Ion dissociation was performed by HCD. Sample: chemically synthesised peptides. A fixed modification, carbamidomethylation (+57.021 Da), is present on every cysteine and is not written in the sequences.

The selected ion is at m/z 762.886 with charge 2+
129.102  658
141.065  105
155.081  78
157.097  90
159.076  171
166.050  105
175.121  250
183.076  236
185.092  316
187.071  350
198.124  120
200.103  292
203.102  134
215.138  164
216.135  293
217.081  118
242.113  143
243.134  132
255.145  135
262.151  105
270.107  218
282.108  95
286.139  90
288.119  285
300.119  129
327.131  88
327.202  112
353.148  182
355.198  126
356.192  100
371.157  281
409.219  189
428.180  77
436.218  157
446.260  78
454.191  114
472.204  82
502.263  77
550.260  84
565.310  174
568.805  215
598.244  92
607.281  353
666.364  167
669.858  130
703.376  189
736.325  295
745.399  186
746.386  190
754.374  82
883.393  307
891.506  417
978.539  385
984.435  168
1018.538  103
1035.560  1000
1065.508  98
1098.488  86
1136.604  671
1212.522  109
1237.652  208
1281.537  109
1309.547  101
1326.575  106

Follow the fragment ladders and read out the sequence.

Charge 2+ and m/z 762.886 put the neutral mass of the precursor at 1523.757 Da.

Take water plus a proton (19.018) as the start and read the y series from the C-terminus:
y1 175.121: +156.103 = R
y2 262.151: +87.030 = S
y3 409.219: +147.068 = F
y? 565.310: +156.091 = a gap that could be R, or G + V
y? 666.364: +101.054 = T
y? 891.506: +225.142 = a gap that could be K + P
y? 978.539: +87.033 = S
y? 1035.560: +57.021 = G
y? 1136.604: +101.044 = T
y? 1237.652: +101.048 = T
Remainder from the last y ion to MH+: 287.11 = a gap that could be T + W

The b ions, taken from the N-terminus, build up from a proton (1.007):
b? 187.071: +186.064 = a gap that could be W, or A + D, or E + G
b? 288.119: +101.048 = T

These singly charged ions give only part of the sequence: [186.064]TTTGS[225.142]T[156.091]FSR.

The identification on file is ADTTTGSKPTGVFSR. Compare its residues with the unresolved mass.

186.064 Da is AD, whose residues add up to 186.064.
225.142 Da is KP, whose residues add up to 225.148.
156.091 Da is GV, whose residues add up to 156.090.
Peptide mass: 1523.758 Da (calculated).

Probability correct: 0.99
Peak annotations: 129.102 internal-GV-CO | 157.097 internal-GV | 159.076 a2 | 175.121 y1 | 185.092 internal-TT-H2O | 187.071 b2 | 198.124 internal-SK-H2O | 203.102 internal-TT | 216.135 internal-SK | 217.081 internal-DT | 262.151 y2 | 270.107 b3-H2O | 288.119 b3 | 327.202 internal-KPT | 355.198 internal-PTGV | 371.157 b4-H2O | 409.219 y3 | 446.260 y8++ | 472.204 b5-H2O | 502.263 internal-PTGVF | 550.260 b12-NH3++ | 565.310 y5 | 568.805 y11++ | 666.364 y6 | 669.858 y13++ | 745.399 y7-H2O | 746.386 y7-NH3 | 754.374 parent-NH3++ | 891.506 y8 | 978.539 y9 | 1018.538 y10-NH3 | 1035.560 y10 | 1136.604 y11 | 1237.652 y12